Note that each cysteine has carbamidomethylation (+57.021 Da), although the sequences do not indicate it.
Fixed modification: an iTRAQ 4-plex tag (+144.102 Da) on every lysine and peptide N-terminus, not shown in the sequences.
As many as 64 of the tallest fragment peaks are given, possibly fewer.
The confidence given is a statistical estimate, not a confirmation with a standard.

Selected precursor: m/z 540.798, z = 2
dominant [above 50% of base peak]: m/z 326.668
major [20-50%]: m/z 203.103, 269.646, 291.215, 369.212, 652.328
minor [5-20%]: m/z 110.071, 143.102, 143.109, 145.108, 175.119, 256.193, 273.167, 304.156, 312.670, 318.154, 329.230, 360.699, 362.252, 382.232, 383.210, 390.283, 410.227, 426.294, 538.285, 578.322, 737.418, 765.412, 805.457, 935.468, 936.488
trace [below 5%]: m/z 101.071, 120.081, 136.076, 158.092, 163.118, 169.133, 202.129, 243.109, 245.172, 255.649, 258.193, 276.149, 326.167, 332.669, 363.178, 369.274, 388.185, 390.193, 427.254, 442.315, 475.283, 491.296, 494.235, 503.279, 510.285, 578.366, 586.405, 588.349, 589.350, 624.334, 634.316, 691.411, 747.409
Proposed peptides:
#1 GAHQNIIPS [0.98]
Chemical formula: C44[13C]3H77N14[15N]O14 | Matched intensity: 56% | Stretches of unproven order: P8-S9
Assignments:
ion	m/z
y2	203.10
b1	202.13
b2	273.17
b3	410.23
b4	538.29
b4++	269.65
b5	652.33
b5++	326.67
b6	765.41
b6++	383.21
b5-H2O	634.32
b5-NH3++	318.15
a2	245.17
a3	382.23
a5	624.33
a6	737.42
int(QN)	243.11
imm(Q)	101.07
imm(H)	110.07
intact tag	145.11

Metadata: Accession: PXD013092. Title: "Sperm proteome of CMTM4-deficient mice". Sample source (organism): Mus musculus. Sample conditions: material: sperm; itraq mix: Cmtm4 knockout and wild type. Proteins were cut into peptides with trypsin. The experiment used Q Exactive as its mass spectrometer.